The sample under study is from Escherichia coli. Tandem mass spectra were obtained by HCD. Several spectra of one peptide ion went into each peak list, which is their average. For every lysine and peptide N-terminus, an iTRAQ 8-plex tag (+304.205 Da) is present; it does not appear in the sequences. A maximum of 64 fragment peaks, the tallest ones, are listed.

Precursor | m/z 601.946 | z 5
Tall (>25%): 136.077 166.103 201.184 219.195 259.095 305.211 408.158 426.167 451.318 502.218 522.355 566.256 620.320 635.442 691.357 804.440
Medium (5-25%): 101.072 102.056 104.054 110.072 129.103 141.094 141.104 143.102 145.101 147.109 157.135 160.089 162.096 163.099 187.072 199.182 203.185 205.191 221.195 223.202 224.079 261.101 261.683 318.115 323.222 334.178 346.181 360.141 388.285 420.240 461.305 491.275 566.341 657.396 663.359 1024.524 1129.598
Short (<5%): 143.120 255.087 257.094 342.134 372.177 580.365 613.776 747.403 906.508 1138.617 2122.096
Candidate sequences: {"DAEALYGLLKEEMGEILAK": "99%"}
Modified residues: only the fixed ones; Formula: C114[13C]21H225N30[15N]3O40S; Theoretical neutral mass: 3004.6923 Da; Bond coverage: 10 of 18; Protein's organism: Escherichia coli; Order not fixed by the main ion series: Y6-G7, L8-E15
Fragment matches: 102.056 immonium E, 104.054 immonium M, 136.077 immonium Y, 261.683 y2++, 305.211 cleaved tag, 318.115 EMG internal, 334.178 LYG internal, 420.240 b1, 451.318 y1, 491.275 b2, 522.355 y2, 620.320 b3, 635.442 y3, 663.359 a4, 691.357 b4, 804.440 b5, 1024.524 b7, 1129.598 b15++